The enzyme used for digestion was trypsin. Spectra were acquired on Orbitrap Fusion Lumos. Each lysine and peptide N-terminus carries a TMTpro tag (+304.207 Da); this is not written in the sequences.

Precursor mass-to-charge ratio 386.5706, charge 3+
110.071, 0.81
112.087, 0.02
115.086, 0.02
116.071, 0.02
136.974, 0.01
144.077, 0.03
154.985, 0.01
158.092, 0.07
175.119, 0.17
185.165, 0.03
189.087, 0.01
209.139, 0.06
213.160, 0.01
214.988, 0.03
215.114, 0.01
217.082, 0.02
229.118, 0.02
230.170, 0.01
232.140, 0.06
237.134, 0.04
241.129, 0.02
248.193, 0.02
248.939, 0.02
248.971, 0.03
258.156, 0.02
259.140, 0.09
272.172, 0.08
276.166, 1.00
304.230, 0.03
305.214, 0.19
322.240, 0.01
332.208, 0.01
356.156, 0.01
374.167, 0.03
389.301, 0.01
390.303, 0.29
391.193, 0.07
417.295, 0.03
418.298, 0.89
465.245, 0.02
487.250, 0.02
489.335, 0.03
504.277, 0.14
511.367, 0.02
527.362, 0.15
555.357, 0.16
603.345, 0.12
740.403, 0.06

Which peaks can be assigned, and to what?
[(175.119, "y1 +R"), (276.166, "y2 +T"), (391.193, "y3 +D"), (504.277, "y4 +L"), (603.345, "y5 +V"), (740.403, "y6 +H"), (418.298, "b1 +L"), (555.357, "b2 +H"), (158.092, "y1-NH3"), (258.156, "y2-H2O"), (259.140, "y2-NH3"), (374.167, "y3-NH3"), (487.250, "y4-NH3"), (390.303, "a1"), (527.362, "a2"), (185.165, "internal VL-CO"), (189.087, "internal DT-CO"), (209.139, "internal HV-CO"), (213.160, "internal VL"), (217.082, "internal DT"), (229.118, "internal LD"), (237.134, "internal HV"), (465.245, "internal HVLD"), (110.071, "imm H"), (112.087, "imm R-NH3"), (305.214, "intact tag")]

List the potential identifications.
LHVLDTR
Estimated confidence: 99%
Lower-ranked matches: none

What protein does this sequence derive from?
C-type lectin domain family 11 member A (Clec11a, O88200), residues 134 to 140.

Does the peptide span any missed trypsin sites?
No missed sites.

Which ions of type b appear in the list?
b1 and b2.

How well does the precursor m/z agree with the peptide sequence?
Calculated m/z: 386.5702; error: +0.9 ppm.